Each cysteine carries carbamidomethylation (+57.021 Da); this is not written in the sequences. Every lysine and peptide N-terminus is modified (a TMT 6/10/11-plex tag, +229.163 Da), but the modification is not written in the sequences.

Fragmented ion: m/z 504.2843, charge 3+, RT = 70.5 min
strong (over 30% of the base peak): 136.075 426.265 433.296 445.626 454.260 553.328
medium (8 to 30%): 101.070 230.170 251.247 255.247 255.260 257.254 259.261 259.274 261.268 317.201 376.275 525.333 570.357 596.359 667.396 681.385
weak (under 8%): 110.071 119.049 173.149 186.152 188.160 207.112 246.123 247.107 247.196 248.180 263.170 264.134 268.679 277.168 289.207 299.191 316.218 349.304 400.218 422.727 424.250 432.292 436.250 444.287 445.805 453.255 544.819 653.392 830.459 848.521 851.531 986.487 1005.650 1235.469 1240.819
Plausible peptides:
1. SHVQYAYGK (0.99)
Chemical formula: C64[13C]8H109N15[15N]2O18
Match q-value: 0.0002
From protein: Vitellogenin domain-containing protein (MGAL_10B060088, A0A8B6F476)
Protein's organism: Mytilus galloprovincialis
Measured neutral mass: 1509.831 Da
Order not fixed by the main ion series: none
Identified fragments: 101.070 (imm(Q)); 110.071 (imm(H)); 136.075 (imm(Y)); 230.170 (cleaved tag); 277.168 (b3(2+)); 289.207 (a1); 317.201 (b1); 376.275 (y1); 422.727 (b5(2+)); 426.265 (a2); 433.296 (y2); 436.250 (b2-H2O); 454.260 (b2); 525.333 (a3); 553.328 (b3); 596.359 (y3); 653.392 (a4); 667.396 (y4); 681.385 (b4); 830.459 (y5)

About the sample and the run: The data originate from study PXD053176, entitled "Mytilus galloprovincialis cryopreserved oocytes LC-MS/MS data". Species: Mytilus galloprovincialis. Enzymatic digestion was performed using trypsin. The peptides were measured on LTQ Orbitrap Elite.